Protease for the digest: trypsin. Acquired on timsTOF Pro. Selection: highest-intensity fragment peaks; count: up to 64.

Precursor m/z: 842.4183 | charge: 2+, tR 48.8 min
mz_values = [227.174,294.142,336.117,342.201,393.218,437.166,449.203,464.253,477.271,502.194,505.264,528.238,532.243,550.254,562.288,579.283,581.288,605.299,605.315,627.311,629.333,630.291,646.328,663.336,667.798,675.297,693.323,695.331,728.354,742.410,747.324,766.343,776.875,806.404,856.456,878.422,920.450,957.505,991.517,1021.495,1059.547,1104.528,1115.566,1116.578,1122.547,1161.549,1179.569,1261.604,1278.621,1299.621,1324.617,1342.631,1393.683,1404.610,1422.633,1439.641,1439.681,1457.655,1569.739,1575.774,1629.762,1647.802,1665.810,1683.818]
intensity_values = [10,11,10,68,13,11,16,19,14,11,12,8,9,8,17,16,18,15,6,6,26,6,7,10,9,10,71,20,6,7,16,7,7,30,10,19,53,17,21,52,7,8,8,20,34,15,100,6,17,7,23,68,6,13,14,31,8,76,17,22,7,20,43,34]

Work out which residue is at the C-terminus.
Lysine (K)

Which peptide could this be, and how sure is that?
IIDYGTTNINDAVM(+15.99)K
Reliability: 99%

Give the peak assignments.
294.142 is y2 | 393.218 is y3 | 464.253 is y4 | 579.283 is y5 | 693.323 is y6 | 806.404 is y7 | 920.450 is y8 | 1021.495 is y9 | 1122.547 is y10 | 1179.569 is y11 | 1342.631 is y12 | 1457.655 is y13 | 227.174 is b2 | 342.201 is b3 | 505.264 is b4 | 562.288 is b5 | 663.336 is b6 | 878.422 is b8 | 991.517 is b9 | 742.410 is y7-CH4SO | 856.456 is y8-CH4SO | 957.505 is y9-CH4SO | 1104.528 is y10-H2O | 1115.566 is y11-CH4SO | 1161.549 is y11-H2O | 581.288 is y11-H2O^2+ | 1324.617 is y12-H2O | 1439.641 is y13-H2O | 776.875 is y14-H2O^2+ | 477.271 is a4 | 1683.818 is precursor | 336.117 is DYG internal | 437.166 is DYGT internal | 449.203 is IDYG internal

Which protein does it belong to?
Inter-alpha-trypsin inhibitor heavy chain H3 (LOC115150790, A0A673ZRR6, Salmo trutta), residues 364 to 378.